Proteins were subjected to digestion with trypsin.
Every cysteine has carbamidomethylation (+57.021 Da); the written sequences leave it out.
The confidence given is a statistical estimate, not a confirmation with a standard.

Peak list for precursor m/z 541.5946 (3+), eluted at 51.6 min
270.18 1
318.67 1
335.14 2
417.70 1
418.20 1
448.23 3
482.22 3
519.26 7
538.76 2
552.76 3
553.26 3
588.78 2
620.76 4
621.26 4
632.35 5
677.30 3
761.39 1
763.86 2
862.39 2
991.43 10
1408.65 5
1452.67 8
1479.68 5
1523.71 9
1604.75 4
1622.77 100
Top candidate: VAVIPTNEELAICR with a calcium ion in place of two protons (+37.947 Da); the site is not settled
Confidence: 0.90
Measured neutral mass: 1621.762 Da
Fragment assignments:
m/z 1622.77: p
m/z 991.43: b9
m/z 1523.71: y13
m/z 1452.67: y12
m/z 519.26: y4
m/z 632.35: y5
m/z 621.26: y10++ M+1
m/z 620.76: y10++
m/z 677.30: y11++
m/z 448.23: y3
m/z 862.39: b8
m/z 335.14: y2
m/z 761.39: y6
m/z 270.18: b3